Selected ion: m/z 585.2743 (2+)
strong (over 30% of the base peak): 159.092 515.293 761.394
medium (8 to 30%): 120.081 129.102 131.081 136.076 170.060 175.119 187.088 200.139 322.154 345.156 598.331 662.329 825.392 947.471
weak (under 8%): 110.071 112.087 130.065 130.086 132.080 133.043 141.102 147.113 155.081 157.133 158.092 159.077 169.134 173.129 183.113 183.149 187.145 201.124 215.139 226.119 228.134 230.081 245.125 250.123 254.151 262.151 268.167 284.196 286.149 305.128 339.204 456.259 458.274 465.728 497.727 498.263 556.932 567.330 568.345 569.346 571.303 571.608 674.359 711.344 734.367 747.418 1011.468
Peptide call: SAWYM(+15.99)GPVSR
Posterior probability: 0.99
Mods: oxidation on M5; Error: +0.4 ppm; Explained intensity: 68%; Bonds covered: 7 of 9; Protein match: Crk-like protein (CRKL, P46109); Position in protein: 12-21; Protein's organism: Homo sapiens; Observed mass: 1168.534 Da; Order not fixed by the main ion series: S1-A2, P7-V8
Annotation: {"175.119": "y1", "262.151": "y2", "458.274": "y4", "515.293": "y5", "662.329": "y6", "825.392": "y7", "1011.468": "y8", "159.077": "b2", "345.156": "b3", "158.092": "y1-NH3", "245.125": "y2-NH3", "498.263": "y5-NH3", "598.331": "y6-CH4SO", "761.394": "y7-CH4SO", "947.471": "y8-CH4SO", "497.727": "y8-NH3++", "131.081": "a2", "155.081": "int(GP)", "254.151": "int(GPV)", "112.087": "Imm-R-NH3", "136.076": "Imm-Y", "159.092": "Imm-W"}

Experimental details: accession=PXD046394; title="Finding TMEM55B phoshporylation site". The sample derives from Homo sapiens. Recorded for this sample: strain: U2OS; material: cells; genotype: TMEM55B wild type-GFP expression (adenovirus); extract: GFP pull-down, gel band, chymotrypsin digest. MS2 spectra: HCD, acquired on Orbitrap Fusion Lumos.